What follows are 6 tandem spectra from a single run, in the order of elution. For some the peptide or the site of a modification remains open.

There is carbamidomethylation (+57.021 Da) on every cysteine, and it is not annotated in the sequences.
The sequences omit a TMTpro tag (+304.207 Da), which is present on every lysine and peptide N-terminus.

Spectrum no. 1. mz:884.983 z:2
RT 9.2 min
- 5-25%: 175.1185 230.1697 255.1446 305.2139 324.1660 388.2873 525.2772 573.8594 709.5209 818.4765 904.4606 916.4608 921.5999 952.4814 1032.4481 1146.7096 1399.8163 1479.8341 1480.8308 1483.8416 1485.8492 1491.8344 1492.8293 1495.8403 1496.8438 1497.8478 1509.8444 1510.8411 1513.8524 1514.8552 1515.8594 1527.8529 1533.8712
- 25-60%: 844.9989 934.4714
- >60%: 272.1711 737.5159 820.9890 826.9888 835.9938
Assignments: y1 +R at 175.12 | y2 +P at 272.17 | y9 at 1032.45 | b1 +K at 737.52 | b3 +PS at 921.60 | b5 +PQ at 1146.71 | b5++ at 573.86 | y2-NH3 at 255.14 | y5-H3PO4 at 525.28 | y9-H3PO4 at 934.47 | b8-H3PO4 at 1399.82 | a1 at 709.52 | parent-H3PO4++ at 835.99 | cleaved tag at 305.21
What it could be: {"KPSPQPSS(+79.97)PR": 0.95}
PTMs: phosphorylation on S8
Backbone bonds with an ion: 5 of 9
Protein match: Cyclin-K (CCNK, O75909)
Measured neutral mass: 1767.951 Da

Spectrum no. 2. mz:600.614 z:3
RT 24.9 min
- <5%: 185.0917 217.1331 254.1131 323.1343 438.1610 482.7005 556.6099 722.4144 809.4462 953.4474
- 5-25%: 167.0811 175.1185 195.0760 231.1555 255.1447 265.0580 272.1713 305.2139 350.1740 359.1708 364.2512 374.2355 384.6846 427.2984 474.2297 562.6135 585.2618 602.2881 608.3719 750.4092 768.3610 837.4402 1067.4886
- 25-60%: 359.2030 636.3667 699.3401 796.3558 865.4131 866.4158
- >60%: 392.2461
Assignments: y1 +R at 175.12 | y2 +P at 272.17 | y3 +S at 359.20 | y4 +D at 474.23 | y5 +Q at 602.29 | y6 +P at 699.34 | y6++ at 350.17 | b1 +S at 392.25 | b3 +PF at 636.37 | b4 +N at 750.41 | b5 +S at 837.44 | y2-NH3 at 255.14 | y5-NH3 at 585.26 | y7-H3PO4 at 768.36 | y7-H3PO4++ at 384.68 | y8-H3PO4 at 865.41 | a1 at 364.25 | a3 at 608.37 | a4 at 722.41 | a5 at 809.45 | internal SP-H2O at 167.08 | internal SP at 185.09 | internal PS(+79.97) at 265.06 | internal PFN at 359.17 | cleaved tag at 305.21
What it could be: {"SPFNSPS(+79.97)PQDSPR": 0.98}
PTMs: phosphorylation on S7
Backbone bonds with an ion: 10 of 12
Protein match: Nuclear factor 1 C-type (NFIC, P08651)
Measured neutral mass: 1798.820 Da

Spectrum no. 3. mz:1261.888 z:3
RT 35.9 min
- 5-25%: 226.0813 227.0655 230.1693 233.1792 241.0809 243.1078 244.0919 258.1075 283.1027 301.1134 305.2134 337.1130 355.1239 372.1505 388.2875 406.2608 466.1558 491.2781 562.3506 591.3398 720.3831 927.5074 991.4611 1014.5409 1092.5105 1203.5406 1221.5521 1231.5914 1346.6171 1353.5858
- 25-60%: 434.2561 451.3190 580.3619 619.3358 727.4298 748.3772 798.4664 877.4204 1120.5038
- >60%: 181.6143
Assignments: y1 +K at 451.32 | y2 +E at 580.36 | y3 +F at 727.43 | y4 +A at 798.47 | y5 +E at 927.51 | y6 +S at 1014.54 | y8 +GC at 1231.59 | y9 +D at 1346.62 | b1 +E at 434.26 | b2 +G at 491.28 | b3 +Q at 619.34 | b4 +E at 748.38 | b5 +E at 877.42 | b6 +N at 991.46 | b7 +E at 1120.50 | b8 +T at 1221.55 | y2-H2O at 562.35 | b8-H2O at 1203.54 | a1 at 406.26 | a3 at 591.34 | a4 at 720.38 | a7 at 1092.51 | internal EN-H2O at 226.08 | internal NQ at 243.11 | internal EN at 244.09 | internal QE at 258.11 | internal GNE-H2O at 283.10 | internal GNE at 301.11 | internal ENQ at 372.15 | cleaved tag at 305.21
What it could be: {"EGQEENETCSGGNENQELQDGCSEAFEK": 0.99}
PTMs: only the fixed ones
Backbone bonds with an ion: 16 of 27
Protein match: Elongation factor-like GTPase 1 (EFL1, Q7Z2Z2)
Measured neutral mass: 3782.642 Da

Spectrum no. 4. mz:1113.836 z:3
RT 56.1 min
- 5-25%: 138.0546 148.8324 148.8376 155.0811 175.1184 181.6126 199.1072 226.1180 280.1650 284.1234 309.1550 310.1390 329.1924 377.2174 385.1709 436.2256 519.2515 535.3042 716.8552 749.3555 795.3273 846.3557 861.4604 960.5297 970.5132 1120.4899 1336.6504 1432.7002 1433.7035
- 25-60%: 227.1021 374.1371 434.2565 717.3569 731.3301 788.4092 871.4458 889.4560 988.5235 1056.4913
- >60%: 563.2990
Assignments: y1 +R at 175.12 | y4 +SQE at 519.25 | y6 +M(+15.99)E at 795.33 | y9 +PID at 1120.49 | b1 +E at 434.26 | b2 +E at 563.30 | b4 +PQ at 788.41 | b5 +T at 889.46 | b6 +V at 988.52 | y6-CH4SO at 731.33 | y7-CH4SO at 846.36 | y9-CH4SO at 1056.49 | b5-H2O at 871.45 | b6-H2O at 970.51 | a2 at 535.30 | a5 at 861.46 | a6 at 960.53 | internal PG at 155.08 | internal TP at 199.11 | internal PQ at 226.12 | internal EP at 227.10 | internal PGE at 284.12 | internal PEM(+15.99) at 374.14 | internal PGET at 385.17
What it could be: {"EEPQTVPEM(+15.99)PGETPPLS(+79.97)PIDM(+15.99)ESQER": 0.70, "EEPQTVPEM(+15.99)PGET(+79.97)PPLSPIDM(+15.99)ESQER": 0.15}
Localization is not certain.
Protein match: Transcription factor Jun (JUN, P05412)
Measured neutral mass: 3338.486 Da

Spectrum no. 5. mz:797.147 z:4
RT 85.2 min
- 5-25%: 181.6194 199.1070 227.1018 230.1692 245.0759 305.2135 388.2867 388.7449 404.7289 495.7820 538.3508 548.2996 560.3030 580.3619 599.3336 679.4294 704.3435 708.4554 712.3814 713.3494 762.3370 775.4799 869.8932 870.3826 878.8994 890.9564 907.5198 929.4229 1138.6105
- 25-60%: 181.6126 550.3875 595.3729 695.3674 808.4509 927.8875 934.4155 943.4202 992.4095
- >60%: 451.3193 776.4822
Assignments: y1 +K at 451.32 | y2 +V at 550.39 | y3 +E at 679.43 | y4 +P at 776.48 | y4++ at 388.74 | b11++ at 762.34 | b13++ +SE at 870.38 | b14++ +D at 927.89 | b15++ +E at 992.41 | b11-H3PO4++ at 713.35 | b14-H3PO4++ at 878.90 | b15-H3PO4++ at 943.42 | internal PE-CO at 199.11 | internal PE at 227.10 | internal ED at 245.08 | cleaved tag at 305.21
What it could be: {"ALS(+79.97)SLHGDDQDSEDEVLTIPEVK": 0.45, "ALSS(+79.97)LHGDDQDSEDEVLTIPEVK": 0.45}
Localization is not certain.
Protein match: Cation-independent mannose-6-phosphate receptor (IGF2R, P11717)
Measured neutral mass: 3184.559 Da
Probable second peptide in the scan: GADFLVTEVENGGSLGSK/3 at m/z 796.77, with y2 at 538.35 | b3 at 548.30 | y3 at 595.37 | b4 at 695.37 | y4 at 708.46 | b5 at 808.45 | b6 at 907.52

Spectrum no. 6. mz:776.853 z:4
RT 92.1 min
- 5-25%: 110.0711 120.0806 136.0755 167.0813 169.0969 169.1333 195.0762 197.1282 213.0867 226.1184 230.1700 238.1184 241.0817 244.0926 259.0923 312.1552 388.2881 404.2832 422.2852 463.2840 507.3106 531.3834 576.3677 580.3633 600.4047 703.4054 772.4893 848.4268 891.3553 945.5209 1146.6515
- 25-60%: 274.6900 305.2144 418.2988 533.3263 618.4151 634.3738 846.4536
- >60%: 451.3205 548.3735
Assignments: b1 +L at 418.30 | b2 +L at 531.38 | b3 +S at 618.42 | b3-H2O at 600.40 | imm(F) at 120.08 | cleaved tag at 305.21
What it could be: {"LLSPAGSSGAPAS(+79.97)PACSSPPSSEFMDVN": 0.15, "LLSPAGSSGAPASPACSS(+79.97)PPSSEFMDVN": 0.15, "LLSPAGSSGAPASPACSSPPSS(+79.97)EFMDVN": 0.05, "LLSPAGS(+79.97)SGAPASPACSSPPSSEFMDVN": 0.05}
Localization is not certain.
Measured neutral mass: 3103.383 Da

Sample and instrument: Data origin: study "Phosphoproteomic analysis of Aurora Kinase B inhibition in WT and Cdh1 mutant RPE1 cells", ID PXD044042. Species of origin: Homo sapiens. Conditions of this sample: strain: RPE1; material: cells; tmt mix: wild type and Cdh1 mutant, barasertib and untreated. Cleaved with trypsin. For these measurements the instrument was Orbitrap Eclipse and fragmentation was done by HCD.